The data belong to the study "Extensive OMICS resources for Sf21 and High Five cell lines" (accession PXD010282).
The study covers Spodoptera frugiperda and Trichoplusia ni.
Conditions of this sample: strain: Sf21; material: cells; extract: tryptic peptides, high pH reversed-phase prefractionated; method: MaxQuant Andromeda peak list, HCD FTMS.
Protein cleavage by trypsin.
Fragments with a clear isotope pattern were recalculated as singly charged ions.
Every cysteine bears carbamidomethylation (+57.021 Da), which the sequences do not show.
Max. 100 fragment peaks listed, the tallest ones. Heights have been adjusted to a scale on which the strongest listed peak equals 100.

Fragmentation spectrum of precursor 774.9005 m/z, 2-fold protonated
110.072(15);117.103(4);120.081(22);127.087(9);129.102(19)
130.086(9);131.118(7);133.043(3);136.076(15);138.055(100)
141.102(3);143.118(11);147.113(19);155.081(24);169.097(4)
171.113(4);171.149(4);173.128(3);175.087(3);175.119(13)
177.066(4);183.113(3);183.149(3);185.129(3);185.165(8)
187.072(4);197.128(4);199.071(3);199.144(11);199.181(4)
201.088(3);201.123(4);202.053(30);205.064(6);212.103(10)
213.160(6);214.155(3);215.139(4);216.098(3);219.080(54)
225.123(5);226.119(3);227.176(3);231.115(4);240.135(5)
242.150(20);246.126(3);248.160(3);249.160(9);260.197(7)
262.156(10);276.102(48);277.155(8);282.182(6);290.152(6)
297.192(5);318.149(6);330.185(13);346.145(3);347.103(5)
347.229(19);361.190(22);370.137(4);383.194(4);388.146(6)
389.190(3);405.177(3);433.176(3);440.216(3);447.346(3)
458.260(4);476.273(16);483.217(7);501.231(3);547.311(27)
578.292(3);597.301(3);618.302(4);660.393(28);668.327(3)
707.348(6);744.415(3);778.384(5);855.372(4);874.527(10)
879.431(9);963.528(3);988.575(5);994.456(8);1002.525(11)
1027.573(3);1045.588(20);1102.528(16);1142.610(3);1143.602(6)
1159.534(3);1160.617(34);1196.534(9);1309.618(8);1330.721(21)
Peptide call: AM[Oxidation]GIDGNTILAESLK
Match confidence: secure
Modifications: oxidation on M2 | Precursor error: -0.0 ppm | Share of listed intensity explained: 41% | Cleavages seen: 12 of 14 | Neutral mass: 1547.786 Da | Order not shown by the fragments: A1-M2, T8-I9
Fragment assignments:
  129.102 y1-H2O+
  130.086 y1-NH3+
  147.113 y1+
  155.081 b2-CH4SO+
  212.103 b3-CH4SO+
  219.080 b2+
  260.197 y2+
  276.102 b3+
  318.149 internal M[Oxidation]GI
  347.229 y3+
  388.146 internal DGNT
  433.176 internal M[Oxidation]GID
  440.216 b5-CH4SO+
  458.260 y4-H2O+
  476.273 y4+
  547.311 y5+
  660.393 y6+
  874.527 y8+
  988.575 y9+
  1027.573 y10-H2O+
  1045.588 y10+
  1142.610 y11-H2O+
  1160.617 y11+
  1330.721 y13+